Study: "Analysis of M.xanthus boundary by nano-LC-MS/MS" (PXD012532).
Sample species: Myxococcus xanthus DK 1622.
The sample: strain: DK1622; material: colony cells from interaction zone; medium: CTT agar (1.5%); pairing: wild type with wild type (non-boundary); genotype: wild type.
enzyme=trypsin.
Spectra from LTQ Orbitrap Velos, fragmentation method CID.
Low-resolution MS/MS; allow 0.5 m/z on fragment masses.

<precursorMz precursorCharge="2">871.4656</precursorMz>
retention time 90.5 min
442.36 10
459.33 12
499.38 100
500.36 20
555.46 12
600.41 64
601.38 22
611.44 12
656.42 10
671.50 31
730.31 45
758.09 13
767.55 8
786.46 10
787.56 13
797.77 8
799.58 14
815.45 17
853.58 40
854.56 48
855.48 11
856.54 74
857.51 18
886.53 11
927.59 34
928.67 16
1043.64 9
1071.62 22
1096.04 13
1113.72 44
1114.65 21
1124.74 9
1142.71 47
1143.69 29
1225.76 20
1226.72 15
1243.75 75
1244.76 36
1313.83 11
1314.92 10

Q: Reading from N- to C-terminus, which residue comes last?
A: Arginine (R)

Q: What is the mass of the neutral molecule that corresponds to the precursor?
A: Applying (m/z − 1.00728) × 2 yields 1740.917 Da.

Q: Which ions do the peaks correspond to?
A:
499.38,y4
600.41,y5
671.50,y6
799.58,y7
856.54,y8
927.59,y9
1113.72,y10
1313.83,y12
815.45,b7
886.53,b8
1071.62,b10
1142.71,b11
1243.75,b12
611.44,b6-18
1124.74,b11-18
1225.76,b12-18
787.56,a7
1043.64,a10
500.36,y4 13C
601.38,y5 13C
857.51,y8 13C
928.67,y9 13C
1114.65,y10 13C
1143.69,b11 13C
1244.76,b12 13C
1314.92,y12 13C

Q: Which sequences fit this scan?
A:
1. TDLVSLWAGQATPNLR	confident, 99%